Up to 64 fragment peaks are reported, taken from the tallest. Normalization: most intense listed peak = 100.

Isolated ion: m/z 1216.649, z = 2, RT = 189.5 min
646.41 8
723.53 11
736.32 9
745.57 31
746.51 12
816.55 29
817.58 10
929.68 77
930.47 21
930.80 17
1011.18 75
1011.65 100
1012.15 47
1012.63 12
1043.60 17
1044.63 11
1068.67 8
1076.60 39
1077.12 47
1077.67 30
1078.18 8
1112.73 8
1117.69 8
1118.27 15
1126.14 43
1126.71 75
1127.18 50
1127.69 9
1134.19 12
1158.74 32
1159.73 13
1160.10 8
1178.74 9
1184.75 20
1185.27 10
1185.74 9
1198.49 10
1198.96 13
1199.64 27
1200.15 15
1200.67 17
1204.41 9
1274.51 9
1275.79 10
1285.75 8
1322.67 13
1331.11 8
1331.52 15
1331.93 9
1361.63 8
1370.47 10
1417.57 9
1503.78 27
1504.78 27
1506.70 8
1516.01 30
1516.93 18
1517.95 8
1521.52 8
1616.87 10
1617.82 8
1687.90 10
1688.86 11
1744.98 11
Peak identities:
b3	646.41
b4	745.57
b4 isotope	746.51
b5	816.55
b5 isotope	817.58
b6	929.68
b7	1043.60
b7 isotope	1044.63
b8	1158.74
b8 isotope	1159.73
y12	1503.78
y12 isotope	1504.78
b11	1516.01
b11 isotope	1516.93
y13	1616.87
y13 isotope	1617.82
y14	1687.90
y14 isotope	1688.86
Candidate sequences: {"[+304.2054]-VEIVAINDPFIDLNYMVY": "strong, 85%"}
Theoretical neutral mass: 2431.2652 Da
Intensity explained: 29%
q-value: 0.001
Observed mass: 2431.283 Da
Peptide ends: one end was not made by the enzyme
Order not fixed by the main ion series: V1-I3, P9-I11, D12-Y18

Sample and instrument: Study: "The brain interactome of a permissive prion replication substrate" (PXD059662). Material from Mus musculus was analysed. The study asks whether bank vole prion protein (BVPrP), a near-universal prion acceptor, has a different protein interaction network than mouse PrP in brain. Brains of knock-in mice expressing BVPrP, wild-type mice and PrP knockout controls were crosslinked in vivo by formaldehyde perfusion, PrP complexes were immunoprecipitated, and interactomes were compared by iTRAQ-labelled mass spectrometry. Sample details: material: brain; treatment: in vivo formaldehyde crosslinking (transcardiac perfusion); extract: anti-PrP immunoprecipitation eluate (HuM-D18 Fab), tryptic peptides. Proteins were digested with trypsin. Instrument: Orbitrap Fusion, CID. Low-resolution MS/MS; allow 0.5 m/z on fragment masses.